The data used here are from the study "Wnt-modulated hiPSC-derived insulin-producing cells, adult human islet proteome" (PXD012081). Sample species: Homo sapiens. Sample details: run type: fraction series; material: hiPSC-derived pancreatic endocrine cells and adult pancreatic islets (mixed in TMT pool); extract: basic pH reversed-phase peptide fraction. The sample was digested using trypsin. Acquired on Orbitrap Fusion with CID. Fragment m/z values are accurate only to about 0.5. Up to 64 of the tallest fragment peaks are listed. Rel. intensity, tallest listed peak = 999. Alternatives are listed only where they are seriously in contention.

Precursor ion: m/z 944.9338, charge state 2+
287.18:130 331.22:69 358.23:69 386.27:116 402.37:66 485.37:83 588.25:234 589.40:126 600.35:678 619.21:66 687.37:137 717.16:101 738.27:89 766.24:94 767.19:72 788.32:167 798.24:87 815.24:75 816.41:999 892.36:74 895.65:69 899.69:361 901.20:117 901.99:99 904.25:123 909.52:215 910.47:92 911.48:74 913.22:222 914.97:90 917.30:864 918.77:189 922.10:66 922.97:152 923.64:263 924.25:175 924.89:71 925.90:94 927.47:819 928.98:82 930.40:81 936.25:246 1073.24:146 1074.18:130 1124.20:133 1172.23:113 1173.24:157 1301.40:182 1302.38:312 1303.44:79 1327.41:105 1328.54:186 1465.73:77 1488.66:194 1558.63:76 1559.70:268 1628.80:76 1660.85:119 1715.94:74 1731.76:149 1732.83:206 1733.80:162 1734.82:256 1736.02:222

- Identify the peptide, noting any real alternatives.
  #1 [TMT6plex]-TAC[Carbamidomethyl]GFC[Carbamidomethyl]FVEYYSR (99%)

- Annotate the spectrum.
    331.22 b1
  402.37 b2
  588.25 y4
  619.21 b4
  717.16 y5
  738.27 a5
  766.24 b5
  816.41 y6
  936.25 precursor-H2O(2+)
  1073.24 b7
  1301.40 b9
  1327.41 y10
  1558.63 y12